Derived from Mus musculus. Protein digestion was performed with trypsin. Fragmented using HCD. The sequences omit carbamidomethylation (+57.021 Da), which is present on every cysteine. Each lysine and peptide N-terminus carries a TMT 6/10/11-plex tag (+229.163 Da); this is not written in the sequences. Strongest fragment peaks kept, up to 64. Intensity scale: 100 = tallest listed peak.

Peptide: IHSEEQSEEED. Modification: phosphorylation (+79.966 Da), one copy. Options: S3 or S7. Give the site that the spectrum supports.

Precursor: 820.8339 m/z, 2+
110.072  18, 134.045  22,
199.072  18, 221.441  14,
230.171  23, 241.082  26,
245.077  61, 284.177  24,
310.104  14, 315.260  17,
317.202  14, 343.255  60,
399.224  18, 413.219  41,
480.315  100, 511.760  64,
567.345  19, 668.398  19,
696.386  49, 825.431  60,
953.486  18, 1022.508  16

The signal assigned to b5(2+) at 413.219, b4 at 696.386 and b5 at 825.431 is compatible with S7 and not with S3. The modification is on S7: IHSEEQS[+79.9663]EEED.

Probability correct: 99%
Peak assignments:
110.07  immonium H
134.05  y1
230.17  tag ion
245.08  y2-18
315.26  a1
343.26  b1
413.22  b5(2+)
480.32  b2
511.76  b7-98(2+)
567.35  b3
696.39  b4
825.43  b5
953.49  b6
1022.51  b7-98